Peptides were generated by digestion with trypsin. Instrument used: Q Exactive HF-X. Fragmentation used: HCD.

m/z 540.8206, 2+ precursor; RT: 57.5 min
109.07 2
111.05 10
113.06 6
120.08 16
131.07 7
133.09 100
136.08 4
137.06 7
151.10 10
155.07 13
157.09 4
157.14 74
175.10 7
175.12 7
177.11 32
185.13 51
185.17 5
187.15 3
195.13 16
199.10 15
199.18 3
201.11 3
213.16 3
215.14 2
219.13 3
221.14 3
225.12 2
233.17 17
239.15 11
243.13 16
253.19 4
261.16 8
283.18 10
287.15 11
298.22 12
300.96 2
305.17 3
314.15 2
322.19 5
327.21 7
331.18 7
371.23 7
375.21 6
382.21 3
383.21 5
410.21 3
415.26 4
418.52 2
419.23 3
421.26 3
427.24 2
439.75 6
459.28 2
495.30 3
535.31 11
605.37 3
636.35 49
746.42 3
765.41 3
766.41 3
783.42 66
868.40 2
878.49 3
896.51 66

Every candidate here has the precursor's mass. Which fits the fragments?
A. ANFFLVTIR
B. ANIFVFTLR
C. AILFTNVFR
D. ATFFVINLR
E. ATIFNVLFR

C; AILFTNVFR.

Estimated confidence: secure, 99%
Ion assignments:
m/z 120.08: F immonium
m/z 157.14: a2
m/z 175.12: y1
m/z 185.13: b2
m/z 233.17: internal LF-CO
m/z 261.16: internal LF
m/z 298.22: b3
m/z 305.17: y2-NH3
m/z 322.19: y2
m/z 383.21: y6-H2O++
m/z 421.26: y3
m/z 439.75: y7-H2O++
m/z 535.31: y4
m/z 636.35: y5
m/z 765.41: y6-H2O
m/z 783.42: y6
m/z 878.49: y7-H2O
m/z 896.51: y7